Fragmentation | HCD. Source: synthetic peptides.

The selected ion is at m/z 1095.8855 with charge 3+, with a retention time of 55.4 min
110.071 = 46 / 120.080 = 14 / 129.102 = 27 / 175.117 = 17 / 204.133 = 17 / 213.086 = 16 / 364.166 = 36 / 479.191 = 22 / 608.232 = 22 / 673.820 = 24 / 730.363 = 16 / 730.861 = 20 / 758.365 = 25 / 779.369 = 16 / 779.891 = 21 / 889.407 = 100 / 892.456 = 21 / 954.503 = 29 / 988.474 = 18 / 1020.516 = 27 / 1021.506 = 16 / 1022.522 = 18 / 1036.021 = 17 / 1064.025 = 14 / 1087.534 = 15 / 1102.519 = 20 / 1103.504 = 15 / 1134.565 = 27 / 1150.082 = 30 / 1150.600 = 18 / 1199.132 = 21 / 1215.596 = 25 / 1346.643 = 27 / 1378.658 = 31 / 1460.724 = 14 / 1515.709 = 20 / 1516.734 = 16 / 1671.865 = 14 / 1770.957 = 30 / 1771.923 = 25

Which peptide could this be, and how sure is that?
RC(cam)YWLLQNPDIVLVHYLNVPAIEDC(cam)GK [near certain]

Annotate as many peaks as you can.
y2 (204.13); y3 (364.17); y4 (479.19); y5 (608.23); y8 (889.41); y9 (988.47); y10 (1102.52); y11 (1215.60); y12 (1378.66); y13 (1515.71); y13^2 (758.37); b5 (779.37); b6 (892.46); b7 (1020.52); b8 (1134.57); b10 (1346.64); b10^2 (673.82); b11^2 (730.36); b12^2 (779.89); b13 (1671.87); b14 (1770.96); b15^2 (954.50); b16^2 (1036.02); b19^2 (1199.13); y1-H2O (129.10); int(PD) (213.09); Imm-H (110.07); b11^2 isotope (730.86)

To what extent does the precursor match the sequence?
Taking 1095.8898 as the calculated m/z, the error equals -3.9 ppm.

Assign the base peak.
The ion observed at m/z 889.407 is y8. It represents the last 8 residues (PAIEDCGK), charge 1+.